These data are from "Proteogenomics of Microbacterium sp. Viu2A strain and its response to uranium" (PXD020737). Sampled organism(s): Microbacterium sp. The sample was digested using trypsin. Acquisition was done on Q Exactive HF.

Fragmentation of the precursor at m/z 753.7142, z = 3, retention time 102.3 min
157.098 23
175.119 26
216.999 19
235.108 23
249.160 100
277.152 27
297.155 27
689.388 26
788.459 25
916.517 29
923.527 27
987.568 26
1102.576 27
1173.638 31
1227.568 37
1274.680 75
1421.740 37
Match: IYEDFGLFTADAQVGKDLTR
Estimated confidence: 99%
Mods: none | Molecular formula: C102H155N25O33 | Precursor mass error: -0.5 ppm | Backbone bonds with an ion: 10 of 19 | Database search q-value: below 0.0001 | Precursor neutral mass: 2258.121 Da | Residues whose order the peaks leave open: I1-Y2, E3-L7, G15-T19
Peak assignments: internal-VG (157.098), y1 (175.119), a2 (249.160), b2 (277.152), y6 (689.388), y7 (788.459), y8 (916.517), y9 (987.568), y10 (1102.576), y11 (1173.638), y12 (1274.680), y13 (1421.740)